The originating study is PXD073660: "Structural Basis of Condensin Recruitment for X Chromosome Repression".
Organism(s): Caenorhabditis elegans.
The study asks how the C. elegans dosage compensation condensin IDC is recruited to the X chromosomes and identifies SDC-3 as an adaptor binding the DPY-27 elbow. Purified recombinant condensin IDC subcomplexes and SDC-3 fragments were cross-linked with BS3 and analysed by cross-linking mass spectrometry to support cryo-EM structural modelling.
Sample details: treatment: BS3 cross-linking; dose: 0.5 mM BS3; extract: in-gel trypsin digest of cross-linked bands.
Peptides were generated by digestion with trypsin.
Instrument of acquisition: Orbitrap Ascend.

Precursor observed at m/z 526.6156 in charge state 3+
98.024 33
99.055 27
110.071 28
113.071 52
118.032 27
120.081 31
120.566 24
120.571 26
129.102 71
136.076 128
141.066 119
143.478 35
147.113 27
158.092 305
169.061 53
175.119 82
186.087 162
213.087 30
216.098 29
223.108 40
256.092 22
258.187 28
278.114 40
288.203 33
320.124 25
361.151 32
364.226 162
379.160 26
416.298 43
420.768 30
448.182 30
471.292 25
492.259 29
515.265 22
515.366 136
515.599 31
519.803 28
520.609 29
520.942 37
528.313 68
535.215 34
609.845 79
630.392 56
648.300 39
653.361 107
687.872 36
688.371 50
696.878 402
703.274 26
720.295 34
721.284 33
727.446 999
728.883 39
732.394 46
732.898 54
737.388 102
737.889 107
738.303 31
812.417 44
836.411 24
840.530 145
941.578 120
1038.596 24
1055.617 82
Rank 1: NASSYNTLPDVKLR
P(correct): 99%
Monoisotopic mass: 1576.8209 Da; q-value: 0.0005
Fragment assignments: 727.446 = y6 | 696.878 = y12^2 | 158.092 = a2 | 186.087 = b2 | 364.226 = y6^2 | 840.530 = y7 | 515.366 = y4 | 136.076 = imm(Y) | 941.578 = y8 | 653.361 = y11^2 | 175.119 = y1 | 1055.617 = y9 | 609.845 = y10^2 | 528.313 = y9^2 | 630.392 = y5 | 732.898 = y13^2 M+1 | 169.061 = b2-NH3 | 688.371 = y12-H2O^2 M+1 | 732.394 = y13^2 | 416.298 = y3 | 278.114 = int. YN | 520.942 = parent-NH3^3 | 687.872 = y12-H2O^2 | 720.295 = b7-H2O | 288.203 = y2 | 721.284 = b7-NH3 | 361.151 = int. YNT-H2O | 738.303 = b7 | 420.768 = y7^2 | 213.087 = int. PD | 216.098 = int. NT | 520.609 = parent-H2O^3 | 519.803 = y9-NH3^2 | 258.187 = y4^2 | 379.160 = int. YNT | 471.292 = y8^2 | 1038.596 = y9-NH3 | 256.092 = b3-NH3